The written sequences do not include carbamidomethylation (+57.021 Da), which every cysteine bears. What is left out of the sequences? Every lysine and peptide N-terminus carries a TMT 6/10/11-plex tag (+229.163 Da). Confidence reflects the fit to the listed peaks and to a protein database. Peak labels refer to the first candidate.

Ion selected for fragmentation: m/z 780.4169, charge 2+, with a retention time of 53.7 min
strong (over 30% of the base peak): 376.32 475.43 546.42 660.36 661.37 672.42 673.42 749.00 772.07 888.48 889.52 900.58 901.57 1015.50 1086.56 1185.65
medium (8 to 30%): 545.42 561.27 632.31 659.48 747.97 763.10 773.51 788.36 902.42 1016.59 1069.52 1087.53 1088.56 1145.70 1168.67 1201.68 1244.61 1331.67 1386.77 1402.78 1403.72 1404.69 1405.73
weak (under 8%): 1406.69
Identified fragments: y7 672.42; y9 900.58; y10 1015.50; b3 545.42; b4 660.36; b5 773.51; b6 888.48; b8 1016.59; b9-H2O 1069.52; a4 632.31; b4 13C 661.37
Candidates, best first:
1. SVEDIDAGAIGQR	secure, 99%
PTMs: only the fixed ones
Calculated mass: 1558.8154 Da
Precursor error: +2.5 ppm
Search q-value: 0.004
From protein: Drebrin (DBN1, Q16643)
Location: 120-132
Neutral mass: 1558.819 Da
Peptide ends: one end was not made by the enzyme

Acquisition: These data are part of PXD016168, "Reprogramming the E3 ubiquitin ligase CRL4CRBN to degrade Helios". The sample was taken from Homo sapiens. The protease used was trypsin. For these measurements the instrument was Orbitrap Fusion Lumos and fragmentation was done by CID. Fragments were measured at unit resolution, so match them within 0.5 m/z.